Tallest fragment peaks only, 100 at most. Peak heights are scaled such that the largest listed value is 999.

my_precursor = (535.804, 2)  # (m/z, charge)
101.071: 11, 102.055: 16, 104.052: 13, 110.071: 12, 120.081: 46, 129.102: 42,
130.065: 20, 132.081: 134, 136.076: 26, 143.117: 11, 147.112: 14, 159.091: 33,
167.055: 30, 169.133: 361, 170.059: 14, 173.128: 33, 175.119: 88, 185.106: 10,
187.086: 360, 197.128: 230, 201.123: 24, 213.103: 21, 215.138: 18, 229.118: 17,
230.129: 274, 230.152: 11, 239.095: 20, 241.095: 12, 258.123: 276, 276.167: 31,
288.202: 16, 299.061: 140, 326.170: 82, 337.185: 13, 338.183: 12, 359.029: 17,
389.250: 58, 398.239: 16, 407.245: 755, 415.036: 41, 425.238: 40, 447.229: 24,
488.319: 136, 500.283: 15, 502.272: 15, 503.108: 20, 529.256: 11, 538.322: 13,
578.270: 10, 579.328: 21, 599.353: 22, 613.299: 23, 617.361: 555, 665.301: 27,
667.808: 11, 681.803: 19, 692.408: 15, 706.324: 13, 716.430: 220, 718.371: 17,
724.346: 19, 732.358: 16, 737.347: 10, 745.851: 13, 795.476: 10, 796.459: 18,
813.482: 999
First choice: AWPVEVLTR
Match probability: 99%
PTMs: none | Chemical formula: C50H79N13O13 | Share of listed intensity explained: 76% | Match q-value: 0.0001
Assignments:
813.482  y7
407.245  y7^2
617.361  y5
169.133  internal PV-CO
258.123  b2
230.129  a2
197.128  internal PV
716.430  y6
488.319  y4
175.119  y1
326.170  internal PVE
389.250  y3
425.238  internal PVEV
159.091  imm W
276.167  y2
201.123  internal VE-CO
599.353  y5-H2O
796.459  y7-NH3
215.138  internal LT
229.118  internal VE
102.055  imm E
398.239  y7-H2O^2
500.283  y8^2
538.322  internal PVEVL
795.476  y7-H2O

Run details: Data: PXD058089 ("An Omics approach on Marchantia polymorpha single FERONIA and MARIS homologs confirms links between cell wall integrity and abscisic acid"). The sample material stems from Marchantia polymorpha. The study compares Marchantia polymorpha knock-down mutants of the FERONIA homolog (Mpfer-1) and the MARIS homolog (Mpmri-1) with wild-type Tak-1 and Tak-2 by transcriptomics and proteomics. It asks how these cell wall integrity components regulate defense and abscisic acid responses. Sample details: run type: fraction series; material: thallus with rhizoids; pooled conditions: Tak-1, Tak-2, Mpfer-1, Mpmri-1; extract: strong cation exchange fractionation; fraction: SCX fraction 8. Proteins were subjected to digestion with trypsin. Tandem mass spectra were obtained on Q Exactive Plus by means of HCD fragmentation.